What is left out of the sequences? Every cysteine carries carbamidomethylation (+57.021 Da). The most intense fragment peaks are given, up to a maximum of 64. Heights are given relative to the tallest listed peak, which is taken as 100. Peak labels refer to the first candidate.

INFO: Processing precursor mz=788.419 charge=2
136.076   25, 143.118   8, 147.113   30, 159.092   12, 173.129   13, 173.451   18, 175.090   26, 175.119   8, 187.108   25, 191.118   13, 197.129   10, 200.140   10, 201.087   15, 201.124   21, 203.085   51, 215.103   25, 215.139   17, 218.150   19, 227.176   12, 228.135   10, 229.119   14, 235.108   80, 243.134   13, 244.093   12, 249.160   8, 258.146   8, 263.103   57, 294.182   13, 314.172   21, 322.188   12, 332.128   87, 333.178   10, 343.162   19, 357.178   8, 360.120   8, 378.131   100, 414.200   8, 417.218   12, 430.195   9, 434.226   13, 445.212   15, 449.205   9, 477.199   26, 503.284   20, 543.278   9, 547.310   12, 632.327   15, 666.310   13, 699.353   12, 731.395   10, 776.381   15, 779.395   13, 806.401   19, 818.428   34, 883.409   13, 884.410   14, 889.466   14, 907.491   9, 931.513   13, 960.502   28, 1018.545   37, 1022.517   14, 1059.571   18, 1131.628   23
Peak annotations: 147.11 is y1+ +K; 503.28 is y4+ +NIE; 632.33 is y5+ +E; 731.40 is y6+ +V; 818.43 is y7+ +S; 931.51 is y8+ +I; 1018.55 is y9+ +S; 1131.63 is y10+ +L; 203.09 is b2+ +MA; 332.13 is b3+ +E; 445.21 is b4+ +I; 258.15 is y2-H2O+; 175.09 is a2+; 417.22 is a4+; 314.17 is int. AEI; 343.16 is int. VEN; 357.18 is int. ENI; 430.20 is int. SVEN
Proposed sequence: MAEILSISVENIEK
Match probability: 99%
Alternative assignments: none found
Modified residues: none | Chemical formula: C68H118N16O24S | Monoisotopic mass: 1574.8226 Da | Intensity explained: 34% | Backbone bonds with an ion: 10 of 13 | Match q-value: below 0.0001 | Protein's organism: Fusobacterium nucleatum | Observed mass: 1574.823 Da | Order not fixed by the main ion series: M1-A2, N11-E13

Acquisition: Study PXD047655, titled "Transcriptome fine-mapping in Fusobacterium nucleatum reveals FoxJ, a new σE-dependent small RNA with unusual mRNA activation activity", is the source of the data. The sample comes from Fusobacterium nucleatum subsp. nucleatum ATCC 23726. Sample details: strain: ATCC 23726; material: cells; genome: NZ_CP028109.1. The peptides come from proteins digested with trypsin. Spectra were acquired by HCD fragmentation; the instrument was Orbitrap Fusion.